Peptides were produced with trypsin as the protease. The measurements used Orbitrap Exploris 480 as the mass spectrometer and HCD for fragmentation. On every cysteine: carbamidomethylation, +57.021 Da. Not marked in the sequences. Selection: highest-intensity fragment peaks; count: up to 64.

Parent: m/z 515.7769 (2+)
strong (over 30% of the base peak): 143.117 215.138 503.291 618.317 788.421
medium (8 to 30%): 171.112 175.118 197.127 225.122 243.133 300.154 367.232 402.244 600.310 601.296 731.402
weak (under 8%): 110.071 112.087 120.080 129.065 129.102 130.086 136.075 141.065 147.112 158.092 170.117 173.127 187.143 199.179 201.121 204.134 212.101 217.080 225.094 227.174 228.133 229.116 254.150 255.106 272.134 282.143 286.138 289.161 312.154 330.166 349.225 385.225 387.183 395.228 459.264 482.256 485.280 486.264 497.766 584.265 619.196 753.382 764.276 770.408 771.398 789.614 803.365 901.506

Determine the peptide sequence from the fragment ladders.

Given a precursor m/z of 515.7769 and a charge of 2+, the neutral mass equals 1029.539 Da.

y fragments, read from the C-terminus, starting with one water and one proton (19.018):
y1 175.118: +156.100 = R
y2 289.161: +114.043 = N
y3 402.244: +113.083 = L/I
y4 503.291: +101.047 = T
y5 618.317: +115.026 = D
y6 731.402: +113.085 = L/I
y7 788.421: +57.019 = G
y8 901.506: +113.085 = L/I
What remains between the final y ion and the whole peptide (MH+)? 129.04 = E

b ions: N-terminus first, starting mass one proton (1.007):
b2 243.133: +242.126 = possibly E + L/I, or K + N
b3 300.154: +57.021 = G

The peptide ELGIDTLNR is the match, with a theoretical mass of 1029.545 Da. The ladders do not distinguish L from I.

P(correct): 99%
Assigned peaks:
618.317  y5
788.421  y7
215.138  a2
503.291  y4
143.117  LG-CO internal
225.122  b2-H2O
175.118  y1
402.244  y3
600.310  y5-H2O
731.402  y6
243.133  b2
601.296  y5-NH3
171.112  LG internal
300.154  b3
272.134  y2-NH3
289.161  y2
286.138  GID internal
771.398  y7-NH3
770.408  y7-H2O
217.080  DT internal
282.143  b3-H2O
312.154  IDT-H2O internal
387.183  GIDT internal
486.264  y4-NH3
901.506  y8
395.228  b4-H2O
485.280  y4-H2O
228.133  LN internal
229.116  ID internal
201.121  ID-CO internal
330.166  IDT internal
112.087  immonium R-NH3
158.092  y1-NH3